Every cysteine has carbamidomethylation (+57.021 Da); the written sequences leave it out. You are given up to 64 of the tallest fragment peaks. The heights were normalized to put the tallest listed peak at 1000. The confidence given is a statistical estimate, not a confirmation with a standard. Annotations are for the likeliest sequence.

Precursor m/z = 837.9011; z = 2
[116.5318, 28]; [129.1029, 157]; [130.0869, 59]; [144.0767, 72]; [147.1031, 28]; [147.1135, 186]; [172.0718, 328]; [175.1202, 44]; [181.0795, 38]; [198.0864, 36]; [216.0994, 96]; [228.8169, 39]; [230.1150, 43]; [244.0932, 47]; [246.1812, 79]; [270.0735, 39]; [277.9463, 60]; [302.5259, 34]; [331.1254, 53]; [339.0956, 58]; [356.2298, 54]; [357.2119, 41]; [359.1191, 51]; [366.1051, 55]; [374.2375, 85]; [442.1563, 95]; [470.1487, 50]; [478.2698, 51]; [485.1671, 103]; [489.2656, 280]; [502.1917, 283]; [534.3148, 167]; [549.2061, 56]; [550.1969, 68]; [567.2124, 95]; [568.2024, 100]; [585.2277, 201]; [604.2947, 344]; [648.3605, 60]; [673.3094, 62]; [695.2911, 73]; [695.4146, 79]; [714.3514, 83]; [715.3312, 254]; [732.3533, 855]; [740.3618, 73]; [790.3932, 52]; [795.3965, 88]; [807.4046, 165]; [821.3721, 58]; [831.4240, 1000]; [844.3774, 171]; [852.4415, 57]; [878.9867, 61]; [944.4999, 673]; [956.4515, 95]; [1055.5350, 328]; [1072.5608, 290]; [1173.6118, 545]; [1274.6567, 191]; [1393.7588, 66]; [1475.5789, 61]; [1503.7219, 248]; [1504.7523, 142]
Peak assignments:
129.1029  y1-H2O
130.0869  y1-NH3
144.0767  a1
147.1135  y1
172.0718  b1
198.0864  int(NT-H2O)
216.0994  int(NT)
230.1150  int(TQ)
244.0932  int(QD)
246.1812  y2
270.0735  b2-NH3
331.1254  int(DNT)
356.2298  y3-H2O
357.2119  y3-NH3
359.1191  int(QDD)
374.2375  y3
485.1671  b4-NH3
489.2656  y4
502.1917  b4
585.2277  b5-H2O
604.2947  y5
714.3514  y6-H2O
715.3312  y6-NH3
732.3533  y6
831.4240  y7
844.3774  b7
944.4999  y8
1055.5350  y9-NH3
1072.5608  y9
1173.6118  y10
1274.6567  y11
1503.7219  y13
Peptide: [+43.0058]-QDNTTQLVQDDQVK (0.99)
Mods: carbamylation on the N-terminus | Monoisotopic mass: 1673.7857 Da | Protein match: AT-rich interactive domain-containing protein 4A (ARID4A, P29374) | Location: 44-57 | Organism: Homo sapiens | Residues the ladder does not order: D2-N3

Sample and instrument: Taxonomy: Homo sapiens. The sample: strain: U2OS; treatment: hydroxyurea; time: 2 h; extract: His10-SUMO-2 conjugate purification (denaturing). The digestion used trypsin. The data were collected using HCD fragmentation.